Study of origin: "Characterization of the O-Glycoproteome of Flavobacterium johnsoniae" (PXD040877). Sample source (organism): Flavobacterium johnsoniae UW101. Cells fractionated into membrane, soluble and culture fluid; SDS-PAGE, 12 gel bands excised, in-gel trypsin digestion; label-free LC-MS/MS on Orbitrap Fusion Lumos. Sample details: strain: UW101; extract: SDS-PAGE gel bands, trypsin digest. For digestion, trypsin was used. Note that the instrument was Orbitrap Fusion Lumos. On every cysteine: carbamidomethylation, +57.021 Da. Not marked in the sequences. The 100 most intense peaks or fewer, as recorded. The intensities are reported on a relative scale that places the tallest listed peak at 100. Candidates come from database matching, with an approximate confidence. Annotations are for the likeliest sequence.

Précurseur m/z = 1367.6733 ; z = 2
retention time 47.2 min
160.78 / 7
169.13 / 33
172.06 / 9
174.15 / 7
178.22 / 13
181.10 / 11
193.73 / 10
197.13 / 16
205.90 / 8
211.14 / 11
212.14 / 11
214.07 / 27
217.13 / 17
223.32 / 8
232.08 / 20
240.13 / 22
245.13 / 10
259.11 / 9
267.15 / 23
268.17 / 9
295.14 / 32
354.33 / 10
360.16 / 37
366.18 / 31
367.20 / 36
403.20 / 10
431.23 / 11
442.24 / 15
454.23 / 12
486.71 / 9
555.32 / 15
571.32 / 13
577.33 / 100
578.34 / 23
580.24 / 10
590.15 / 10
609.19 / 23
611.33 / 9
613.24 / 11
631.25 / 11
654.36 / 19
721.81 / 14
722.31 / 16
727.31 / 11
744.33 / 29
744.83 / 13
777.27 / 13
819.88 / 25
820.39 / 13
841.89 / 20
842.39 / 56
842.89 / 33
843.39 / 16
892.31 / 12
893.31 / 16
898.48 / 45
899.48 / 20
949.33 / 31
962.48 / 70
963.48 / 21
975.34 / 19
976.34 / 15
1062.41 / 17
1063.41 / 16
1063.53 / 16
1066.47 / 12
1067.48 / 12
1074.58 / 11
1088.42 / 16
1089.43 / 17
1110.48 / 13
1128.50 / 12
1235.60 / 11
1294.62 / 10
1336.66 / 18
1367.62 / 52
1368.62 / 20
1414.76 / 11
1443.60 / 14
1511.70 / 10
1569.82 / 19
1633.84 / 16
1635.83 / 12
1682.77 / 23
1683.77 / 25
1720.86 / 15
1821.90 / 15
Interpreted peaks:
* 267.15 = a2
* 295.14 = b2
* 366.18 = b3
* 442.24 = y4
* 555.32 = y5
* 962.48 = y8
* 963.48 = y8 isotope
* 1063.53 = y9
* 1235.60 = y11
* 1294.62 = b24 2+
* 1336.66 = y12
* 1633.84 = y15
* 1720.86 = y16
* 1821.90 = y17
Best match: FFALEGTFTSPTVTTATPFM[Dioxidation]IHTGK
P(correct): 0.85
Not ruled out: none in contention
Mods: dioxidation on M20; Molecular formula: C126H188N28O38S; Precursor mass error: -1.4 ppm; Intensity explained: 19%; Bond coverage: 12 of 24; Source protein: Hypothetical lipoprotein (Fjoh_5006, A5F9W8); Protein positions: 159-183; Observed mass: 2733.332 Da; Order taken from the database: L4-F8, P11-V13, T15-A16, P18-M20, H22-G24